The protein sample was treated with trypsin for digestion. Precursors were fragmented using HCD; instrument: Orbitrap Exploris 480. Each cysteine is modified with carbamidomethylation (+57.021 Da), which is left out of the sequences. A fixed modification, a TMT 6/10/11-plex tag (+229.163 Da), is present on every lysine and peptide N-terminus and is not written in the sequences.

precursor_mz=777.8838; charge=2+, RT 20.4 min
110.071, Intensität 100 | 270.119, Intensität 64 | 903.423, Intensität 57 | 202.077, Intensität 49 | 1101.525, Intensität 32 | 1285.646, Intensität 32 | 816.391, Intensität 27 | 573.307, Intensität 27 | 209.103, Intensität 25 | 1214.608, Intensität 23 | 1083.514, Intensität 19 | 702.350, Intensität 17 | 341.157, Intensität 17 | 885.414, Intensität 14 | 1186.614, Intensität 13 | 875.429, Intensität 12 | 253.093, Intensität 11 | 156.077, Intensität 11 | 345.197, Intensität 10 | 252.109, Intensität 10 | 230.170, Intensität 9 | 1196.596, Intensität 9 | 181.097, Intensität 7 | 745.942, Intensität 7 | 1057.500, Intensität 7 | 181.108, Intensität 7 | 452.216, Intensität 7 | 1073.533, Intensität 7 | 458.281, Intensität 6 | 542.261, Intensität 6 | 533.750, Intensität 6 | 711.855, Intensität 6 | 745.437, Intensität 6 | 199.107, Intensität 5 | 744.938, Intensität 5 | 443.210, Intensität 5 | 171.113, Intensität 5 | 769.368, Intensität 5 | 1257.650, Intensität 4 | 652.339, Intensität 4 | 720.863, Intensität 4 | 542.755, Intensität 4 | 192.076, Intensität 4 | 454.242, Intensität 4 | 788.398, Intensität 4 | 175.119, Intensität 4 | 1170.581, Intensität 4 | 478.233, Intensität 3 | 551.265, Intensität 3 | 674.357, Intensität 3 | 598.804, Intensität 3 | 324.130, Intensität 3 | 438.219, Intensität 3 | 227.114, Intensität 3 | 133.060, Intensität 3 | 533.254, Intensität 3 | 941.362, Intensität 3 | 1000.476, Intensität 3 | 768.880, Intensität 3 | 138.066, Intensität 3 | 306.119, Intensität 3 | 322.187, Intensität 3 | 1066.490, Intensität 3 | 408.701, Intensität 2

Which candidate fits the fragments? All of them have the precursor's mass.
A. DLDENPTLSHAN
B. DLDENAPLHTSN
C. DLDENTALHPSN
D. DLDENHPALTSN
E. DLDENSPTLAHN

Pick E, DLDENSPTLAHN.

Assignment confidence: almost certain, 99%
Peak identities:
110.071	immonium H
133.060	y1
171.113	int. PT-CO
181.097	int. PT-H2O
181.108	int. AH-CO
199.107	int. PT
209.103	int. AH
230.170	whole tag
252.109	y2-H2O
253.093	y2-NH3
270.119	y2
322.187	int. LAH
324.130	y3-NH3
341.157	y3
345.197	b1
454.242	y4
458.281	b2
573.307	b3
652.339	y6
674.357	a4
702.350	b4
711.855	b11++
768.880	precursor-H2O++
769.368	precursor-NH3++
788.398	a5
816.391	b5
875.429	a6
885.414	b6-H2O
903.423	b6
1000.476	b7
1073.533	a8
1083.514	b8-H2O
1101.525	b8
1186.614	a9
1196.596	b9-H2O
1214.608	b9
1257.650	a10
1285.646	b10